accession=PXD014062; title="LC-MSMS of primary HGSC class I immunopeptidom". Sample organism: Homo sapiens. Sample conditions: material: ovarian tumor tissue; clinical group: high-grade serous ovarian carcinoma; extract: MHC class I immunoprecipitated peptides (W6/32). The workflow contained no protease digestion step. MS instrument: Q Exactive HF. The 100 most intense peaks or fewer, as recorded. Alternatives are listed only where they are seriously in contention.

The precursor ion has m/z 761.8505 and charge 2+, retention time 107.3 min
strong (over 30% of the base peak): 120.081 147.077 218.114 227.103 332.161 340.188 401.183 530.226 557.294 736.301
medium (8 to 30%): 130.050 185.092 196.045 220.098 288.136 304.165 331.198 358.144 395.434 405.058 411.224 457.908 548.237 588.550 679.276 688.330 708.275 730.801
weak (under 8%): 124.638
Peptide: (+42.01)-AAFSEMGVMPEIAQ
Match probability: 99%
Modified residues: acetylation on the N-terminus; Chemical formula: C66H103N15O22S2; Calculated mass: 1521.6844 Da; Matched intensity: 89%; Bonds covered: 10 of 13; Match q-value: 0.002
Peaks accounted for: 147.077: y1, 218.114: y2, 331.198: y3, 557.294: y5, 688.330: y6, 185.092: b2, 332.161: b3, 548.237: b5, 679.276: b6, 736.301: b7, 130.050: y1-NH3, 401.183: b4-H2O, 530.226: b5-H2O, 304.165: a3, 227.103: internal PE, 340.188: internal PEI, 358.144: internal MPE, 411.224: internal PEIA, 120.081: imm F